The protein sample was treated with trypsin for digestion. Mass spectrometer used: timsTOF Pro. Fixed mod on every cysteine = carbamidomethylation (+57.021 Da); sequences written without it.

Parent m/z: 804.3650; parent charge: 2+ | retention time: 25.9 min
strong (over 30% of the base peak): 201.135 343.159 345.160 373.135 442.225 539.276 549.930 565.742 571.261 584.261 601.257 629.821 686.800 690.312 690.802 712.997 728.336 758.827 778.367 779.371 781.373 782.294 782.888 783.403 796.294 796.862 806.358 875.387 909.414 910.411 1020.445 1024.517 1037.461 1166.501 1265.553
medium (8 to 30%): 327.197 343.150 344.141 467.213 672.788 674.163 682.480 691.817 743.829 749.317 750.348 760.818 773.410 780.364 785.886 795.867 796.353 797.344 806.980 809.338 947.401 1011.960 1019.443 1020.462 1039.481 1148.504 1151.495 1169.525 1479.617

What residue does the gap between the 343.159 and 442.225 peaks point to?
A gap of 99.066 fits valine (V), residue mass 99.068.

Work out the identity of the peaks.
327.20 [internal-INV], 343.16 [b3], 344.14 [internal-DID], 442.23 [b4], 571.26 [b5], 690.31 [y11(2+)], 778.37 [y6], 795.87 [precursor-17(2+)], 909.41 [y7], 1019.44 [y8-18], 1020.45 [y8-17], 1037.46 [y8], 1148.50 [y9-18], 1166.50 [y9], 1265.55 [y10]

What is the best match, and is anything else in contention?
DINVEQMDIDCKK (99%)

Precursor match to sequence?
The m/z calculates to 804.3738, so the error is -11.0 ppm.